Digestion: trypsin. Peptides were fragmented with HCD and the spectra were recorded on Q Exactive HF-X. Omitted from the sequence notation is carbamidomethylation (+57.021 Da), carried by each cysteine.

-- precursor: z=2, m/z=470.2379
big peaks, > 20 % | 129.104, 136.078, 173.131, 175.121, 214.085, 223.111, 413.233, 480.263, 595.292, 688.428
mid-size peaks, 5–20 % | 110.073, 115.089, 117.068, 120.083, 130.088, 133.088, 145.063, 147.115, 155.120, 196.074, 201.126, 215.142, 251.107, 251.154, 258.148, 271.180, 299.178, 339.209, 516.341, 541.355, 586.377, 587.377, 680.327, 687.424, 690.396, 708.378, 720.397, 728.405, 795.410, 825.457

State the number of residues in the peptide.
9 residues long.

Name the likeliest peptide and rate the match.
GSSIDGFTR
Probability correct: 99%

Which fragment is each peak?
175.121 → y1
480.263 → y4
595.292 → y5
708.378 → y6
795.410 → y7
145.063 → b2
214.085 → b3-H2O
117.068 → a2
120.083 → F immonium

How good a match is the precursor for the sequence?
The calculated value is m/z 470.2302, and the resulting error is +16.5 ppm.

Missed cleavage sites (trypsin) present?
The peptide contains none.

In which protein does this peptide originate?
Glutamine synthetase (glnA, A0A1D2LWE1, Brochothrix thermosphacta), residues 53 to 61.

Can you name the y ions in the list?
y1, y4, y5, y6 and y7.